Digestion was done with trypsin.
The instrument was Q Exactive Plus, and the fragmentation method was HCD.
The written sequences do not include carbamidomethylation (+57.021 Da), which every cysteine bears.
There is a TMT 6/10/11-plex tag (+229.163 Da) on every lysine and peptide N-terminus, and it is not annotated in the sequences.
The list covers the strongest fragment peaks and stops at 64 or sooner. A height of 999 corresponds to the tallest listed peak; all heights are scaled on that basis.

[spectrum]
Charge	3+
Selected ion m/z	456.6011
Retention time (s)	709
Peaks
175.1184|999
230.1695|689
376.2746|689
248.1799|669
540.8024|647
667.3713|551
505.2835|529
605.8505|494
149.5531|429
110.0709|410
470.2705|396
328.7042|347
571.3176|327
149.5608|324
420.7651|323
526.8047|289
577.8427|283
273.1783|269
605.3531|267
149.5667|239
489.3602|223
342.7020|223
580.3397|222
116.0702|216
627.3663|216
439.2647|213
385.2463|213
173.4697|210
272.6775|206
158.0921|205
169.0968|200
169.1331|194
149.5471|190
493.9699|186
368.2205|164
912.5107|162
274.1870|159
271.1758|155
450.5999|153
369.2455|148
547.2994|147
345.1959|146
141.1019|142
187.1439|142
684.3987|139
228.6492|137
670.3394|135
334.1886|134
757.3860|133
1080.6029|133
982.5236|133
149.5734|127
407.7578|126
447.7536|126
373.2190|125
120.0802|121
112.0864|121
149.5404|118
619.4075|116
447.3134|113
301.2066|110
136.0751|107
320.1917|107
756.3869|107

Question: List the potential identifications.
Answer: RPNSIDPALR (prob. 0.99)

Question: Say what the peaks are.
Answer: y1 175.1184; intact tag 230.1695; b8++ 540.8024; b4-NH3 667.3713; b7++ 505.2835; y5 571.3176; b4++ 342.7020; b3-NH3 580.3397; y4-NH3 439.2647; y1-NH3 158.0921; b6 912.5107; y2-NH3 271.1758; p-H2O+++ 450.5999; b4 684.3987; y4++ 228.6492; b4-NH3++ 334.1886; b8 1080.6029; y9 982.5236; b6-H2O++ 447.7536; imm R-NH3 112.0864